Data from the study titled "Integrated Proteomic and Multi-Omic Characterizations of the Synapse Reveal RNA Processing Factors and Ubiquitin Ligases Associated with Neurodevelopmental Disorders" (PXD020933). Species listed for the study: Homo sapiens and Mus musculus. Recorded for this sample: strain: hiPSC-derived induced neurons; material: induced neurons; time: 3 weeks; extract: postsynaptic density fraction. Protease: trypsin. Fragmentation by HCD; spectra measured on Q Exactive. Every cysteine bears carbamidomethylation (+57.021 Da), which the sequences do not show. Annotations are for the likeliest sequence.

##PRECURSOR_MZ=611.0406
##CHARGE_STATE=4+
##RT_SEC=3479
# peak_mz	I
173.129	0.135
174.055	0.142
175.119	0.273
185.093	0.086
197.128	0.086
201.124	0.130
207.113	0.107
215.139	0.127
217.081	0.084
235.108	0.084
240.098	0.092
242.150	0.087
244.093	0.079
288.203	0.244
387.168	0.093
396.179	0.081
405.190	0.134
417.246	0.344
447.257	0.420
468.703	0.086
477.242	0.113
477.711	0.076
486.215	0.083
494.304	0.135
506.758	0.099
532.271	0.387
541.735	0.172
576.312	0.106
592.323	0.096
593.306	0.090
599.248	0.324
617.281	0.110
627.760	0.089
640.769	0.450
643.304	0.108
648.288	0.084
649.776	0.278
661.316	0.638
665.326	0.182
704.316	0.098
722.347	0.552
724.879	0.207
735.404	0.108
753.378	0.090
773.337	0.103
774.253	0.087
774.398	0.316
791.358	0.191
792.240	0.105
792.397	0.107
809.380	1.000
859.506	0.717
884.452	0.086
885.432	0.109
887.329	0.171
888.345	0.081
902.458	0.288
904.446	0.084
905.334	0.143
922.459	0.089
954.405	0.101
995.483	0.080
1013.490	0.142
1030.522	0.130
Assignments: 175.119 [y1 +R]; 288.203 [y2 +L]; 417.246 [y3 +E]; 532.271 [y4 +N[+0.9840]]; 661.316 [y5 +E]; 774.398 [y6 +L]; 902.458 [y7 +Q]; 1030.522 [y8 +Q]; 617.281 [b5]; 704.316 [b6 +S]; 791.358 [b7 +S]; 396.179 [b7++]; 954.405 [b8 +Y]; 477.711 [b8++]; 541.735 [b9++ +Q]; 599.248 [b10++ +D]; 649.776 [b11++ +T]; 643.304 [y5-H2O]; 884.452 [y7-H2O]; 885.432 [y7-NH3]; 1013.490 [y8-NH3]; 506.758 [y8-H2O++]; 773.337 [b7-H2O]; 387.168 [b7-H2O++]; 468.703 [b8-H2O++]; 640.769 [b11-H2O++]; 173.129 [internal LS-CO]; 197.128 [internal TI-H2O]; 201.124 [internal LS]; 215.139 [internal TI]; 217.081 [internal DT]; 242.150 [internal IQ]; 244.093 [internal QD]
Suggested sequence: HNHDLSSYQDTIQQLEN[+0.9840]ELR, near certain, 99%
Mods: deamidation on N17
Theoretical neutral mass: 2440.1255 Da
Mass error: +3.2 ppm
Backbone bonds with an ion: 15 of 19
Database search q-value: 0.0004
Stretches of unproven order: H1-L5